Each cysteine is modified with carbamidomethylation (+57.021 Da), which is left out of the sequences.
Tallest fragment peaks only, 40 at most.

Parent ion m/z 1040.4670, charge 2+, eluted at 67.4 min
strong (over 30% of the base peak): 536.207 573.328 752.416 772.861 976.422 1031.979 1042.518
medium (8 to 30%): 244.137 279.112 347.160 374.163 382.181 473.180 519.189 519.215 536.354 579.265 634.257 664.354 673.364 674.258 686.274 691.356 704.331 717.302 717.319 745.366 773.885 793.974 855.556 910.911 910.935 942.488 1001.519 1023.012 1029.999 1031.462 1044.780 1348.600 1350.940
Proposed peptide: QMFEPVSCTYTYLLGDR
Match probability: 0.90
Next best: none in contention
Calculated mass: 2078.9441 Da
Backbone bonds with an ion: 5 of 16
Observed mass: 2078.919 Da
Order not fixed by the main ion series: Q1-M2, F3-E4, P5-V6, S7-Y12, G15-R17
Explained peaks:
347.160 → y3
374.163 → FEP internal
519.189 → b4-NH3
536.207 → b4
573.328 → y5
772.861 → y13++
910.911 → y15++
1031.462 → p-H2O++
1348.600 → y11

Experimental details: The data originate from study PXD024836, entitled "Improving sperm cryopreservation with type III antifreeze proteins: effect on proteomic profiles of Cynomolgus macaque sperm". Cleaved with trypsin. The experiment used timsTOF Pro as its mass spectrometer.